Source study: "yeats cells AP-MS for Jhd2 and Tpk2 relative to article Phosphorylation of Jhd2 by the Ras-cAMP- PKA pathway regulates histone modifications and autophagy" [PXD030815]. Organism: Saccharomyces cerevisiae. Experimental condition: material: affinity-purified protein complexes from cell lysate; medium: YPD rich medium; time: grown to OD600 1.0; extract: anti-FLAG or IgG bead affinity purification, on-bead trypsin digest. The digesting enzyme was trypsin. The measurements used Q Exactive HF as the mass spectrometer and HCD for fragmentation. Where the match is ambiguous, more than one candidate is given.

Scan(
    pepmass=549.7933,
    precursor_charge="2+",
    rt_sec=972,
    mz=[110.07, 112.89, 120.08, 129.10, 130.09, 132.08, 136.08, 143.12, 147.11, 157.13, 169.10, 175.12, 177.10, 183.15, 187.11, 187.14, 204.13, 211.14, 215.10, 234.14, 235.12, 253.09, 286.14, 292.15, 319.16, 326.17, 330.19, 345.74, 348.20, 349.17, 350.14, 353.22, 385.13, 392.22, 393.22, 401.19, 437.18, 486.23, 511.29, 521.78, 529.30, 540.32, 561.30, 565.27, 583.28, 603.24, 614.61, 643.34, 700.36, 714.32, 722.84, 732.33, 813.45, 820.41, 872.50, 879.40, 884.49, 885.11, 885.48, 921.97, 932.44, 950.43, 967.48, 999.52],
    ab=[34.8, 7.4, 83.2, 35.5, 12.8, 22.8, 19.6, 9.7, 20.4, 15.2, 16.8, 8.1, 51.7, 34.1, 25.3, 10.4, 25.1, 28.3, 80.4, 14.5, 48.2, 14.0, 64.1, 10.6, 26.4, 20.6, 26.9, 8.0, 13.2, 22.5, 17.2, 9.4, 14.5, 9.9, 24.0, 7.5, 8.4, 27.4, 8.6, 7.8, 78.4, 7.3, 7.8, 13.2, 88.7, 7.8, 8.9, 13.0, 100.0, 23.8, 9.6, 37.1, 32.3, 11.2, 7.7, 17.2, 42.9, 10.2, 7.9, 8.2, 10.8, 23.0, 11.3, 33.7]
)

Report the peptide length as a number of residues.
11 amino acid residues.

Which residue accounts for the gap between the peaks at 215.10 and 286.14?
Subtraction gives 71.04, which matches the residue mass of alanine (A) (71.04).

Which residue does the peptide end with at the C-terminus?
Lysine [K].

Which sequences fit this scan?
VDALGNPIDGK (confident)

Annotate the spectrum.
- 700.36: y7
- 215.10: b2
- 529.30: y5
- 286.14: b3
- 884.49: y9
- 129.10: y1-H2O
- 999.52: y10
- 813.45: y8
- 319.16: y3
- 187.11: a2
- 204.13: y2
- 326.17: int PID
- 147.11: y1
- 643.34: y6
- 130.09: y1-NH3
- 511.29: y5-H2O

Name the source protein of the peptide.
ATP synthase subunit alpha, mitochondrial (ATP1, P07251), residues 145 to 155.

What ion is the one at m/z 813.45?
You are looking at y8 at m/z 813.45, which corresponds to the last 8 residues (LGNPIDGK), charge 1+.